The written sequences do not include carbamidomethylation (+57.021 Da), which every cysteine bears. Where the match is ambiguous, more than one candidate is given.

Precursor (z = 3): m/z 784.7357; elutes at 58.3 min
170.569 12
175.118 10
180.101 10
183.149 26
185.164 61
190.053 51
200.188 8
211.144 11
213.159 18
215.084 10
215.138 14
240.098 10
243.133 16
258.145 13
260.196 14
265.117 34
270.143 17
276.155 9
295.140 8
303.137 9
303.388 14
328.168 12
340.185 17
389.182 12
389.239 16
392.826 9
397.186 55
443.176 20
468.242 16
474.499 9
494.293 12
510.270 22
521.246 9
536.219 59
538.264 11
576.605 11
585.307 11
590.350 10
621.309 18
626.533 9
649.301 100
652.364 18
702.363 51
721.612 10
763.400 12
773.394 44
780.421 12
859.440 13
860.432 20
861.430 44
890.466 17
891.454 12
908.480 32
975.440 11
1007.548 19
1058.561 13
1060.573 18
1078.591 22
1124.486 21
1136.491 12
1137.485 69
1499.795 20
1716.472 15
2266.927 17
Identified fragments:
y2	260.196
int(PIE)	340.185
b3	389.182
int(PIEQ)	468.242
y4	494.293
b4	536.219
b5-CH4SO	585.307
a5	621.309
b5	649.301
y6	652.364
y7-NH3	763.400
y7	780.421
b7	859.440
y8-H2O	890.466
y8-NH3	891.454
y8	908.480
y9	1007.548
y10-H2O	1060.573
y10	1078.591
Best match: LM(ox)QM(ox)IPIEQSAAVQQGTSFIK
Certainty: 0.99
Modified residues: oxidation on M2 and oxidation on M4; Precursor mass error: -0.5 ppm; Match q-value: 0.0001; Protein match: Eh domain containing/past-1-related (A0A3Q0KCZ7); Precursor neutral mass: 2351.185 Da; Residues whose order the peaks leave open: L1-Q3, P6-I7, E8-A11, G16-T17, S18-F19, I20-K21

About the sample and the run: The analysed material came from Schistosoma mansoni. Sample conditions: material: esophageal fragment of adult worm; time: adult, 45 days after mouse infection. Enzyme used for proteolysis: trypsin. Recorded on Q Exactive HF.